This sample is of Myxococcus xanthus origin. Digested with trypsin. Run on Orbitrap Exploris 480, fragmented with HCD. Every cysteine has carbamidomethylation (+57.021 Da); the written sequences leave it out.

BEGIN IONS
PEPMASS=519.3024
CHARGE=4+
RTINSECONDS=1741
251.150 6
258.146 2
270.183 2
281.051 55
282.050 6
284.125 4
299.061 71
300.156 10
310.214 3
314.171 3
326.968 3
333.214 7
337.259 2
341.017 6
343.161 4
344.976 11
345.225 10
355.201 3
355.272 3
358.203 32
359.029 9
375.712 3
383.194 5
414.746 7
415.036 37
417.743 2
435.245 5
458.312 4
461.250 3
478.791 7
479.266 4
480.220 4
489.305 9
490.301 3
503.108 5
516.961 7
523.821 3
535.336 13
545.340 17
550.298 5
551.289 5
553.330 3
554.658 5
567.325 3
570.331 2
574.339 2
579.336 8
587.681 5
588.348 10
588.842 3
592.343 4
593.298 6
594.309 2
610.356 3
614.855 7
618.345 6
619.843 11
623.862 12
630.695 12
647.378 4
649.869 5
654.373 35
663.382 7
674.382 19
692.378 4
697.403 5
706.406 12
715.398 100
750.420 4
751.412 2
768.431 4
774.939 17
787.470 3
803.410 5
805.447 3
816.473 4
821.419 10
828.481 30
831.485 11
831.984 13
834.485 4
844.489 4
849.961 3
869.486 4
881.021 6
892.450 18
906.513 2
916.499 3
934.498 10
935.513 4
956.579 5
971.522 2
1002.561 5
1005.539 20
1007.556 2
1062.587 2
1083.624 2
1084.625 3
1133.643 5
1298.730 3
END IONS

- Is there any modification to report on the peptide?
  No, nothing to report.

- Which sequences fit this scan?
  IAEVLHINDLKLPEGVSVK (confidence 99%)

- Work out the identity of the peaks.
  251.15 → internal-LH
284.13 → internal-PEG
300.16 → internal-AEV
314.17 → b(3)
333.21 → y(3)
343.16 → internal-IND
355.27 → internal-LKL
358.20 → y(7)++
383.19 → internal-PEGV
414.75 → y(8)++
478.79 → y(9)++
480.22 → internal-HIND
489.31 → y(5)
516.96 → y(14)+++
535.34 → y(10)++
554.66 → y(15)+++
587.68 → y(16)+++
614.86 → b(11)-H2O++
618.35 → y(6)
623.86 → b(11)++
630.70 → y(17)+++
649.87 → y(12)++
654.37 → y(18)+++
663.38 → b(6)
697.40 → y(13)-H2O++
706.41 → y(13)++
715.40 → y(7)
774.94 → y(14)++
828.48 → y(8)
831.49 → y(15)++
831.98 → y(15)++ isotope
881.02 → y(16)++
956.58 → y(9)
1005.54 → b(9)
1298.73 → y(12)